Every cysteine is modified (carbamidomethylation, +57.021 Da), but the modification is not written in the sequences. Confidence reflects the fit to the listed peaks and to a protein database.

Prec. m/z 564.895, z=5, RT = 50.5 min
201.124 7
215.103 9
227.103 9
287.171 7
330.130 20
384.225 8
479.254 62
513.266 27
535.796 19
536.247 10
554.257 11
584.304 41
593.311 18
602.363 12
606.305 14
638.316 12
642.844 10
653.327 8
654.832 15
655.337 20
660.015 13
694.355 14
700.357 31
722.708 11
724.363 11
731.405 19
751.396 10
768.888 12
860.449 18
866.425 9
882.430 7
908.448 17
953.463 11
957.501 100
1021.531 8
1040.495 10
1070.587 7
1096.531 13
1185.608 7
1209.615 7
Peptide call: KASPEAASTPRDPIDVDLPEEAERVK (very high)
Modifications: none
Chemical formula: C120H198N34O44
Monoisotopic mass: 2819.4301 Da
Matched intensity: 81%
Bond coverage: 16 of 25
Protein match: Protein PML (PML, P29590)
Protein positions: 401-426
Stretches of unproven order: K1-S3, S8-T9, P10-D12, A22-K26
Peak labels: {"602.36": "y5", "731.41": "y6", "860.45": "y7", "957.50": "y8", "479.25": "y8^2", "1070.59": "y9", "535.80": "y9^2", "1185.61": "y10", "593.31": "y10^2", "642.84": "y11^2", "700.36": "y12^2", "660.02": "y17^3", "722.71": "y19^3", "287.17": "b3", "384.23": "b4", "513.27": "b5", "584.30": "b6", "655.34": "b7", "606.31": "b12^2", "654.83": "b13^2", "768.89": "b15^2", "638.32": "b7-NH3", "724.36": "b8-H2O", "215.10": "DV internal", "227.10": "PE internal", "330.13": "DVD internal", "694.36": "PRDPID internal"}

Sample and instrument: The sample was obtained from Homo sapiens. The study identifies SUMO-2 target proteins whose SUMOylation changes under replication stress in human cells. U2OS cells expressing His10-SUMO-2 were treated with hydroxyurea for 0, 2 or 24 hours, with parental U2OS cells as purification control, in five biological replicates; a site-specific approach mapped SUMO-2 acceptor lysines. Conditions of this sample: strain: U2OS; treatment: untreated; time: 0 h; extract: His10-SUMO-2 conjugate purification (denaturing). Enzyme: trypsin. Fragmentation | HCD.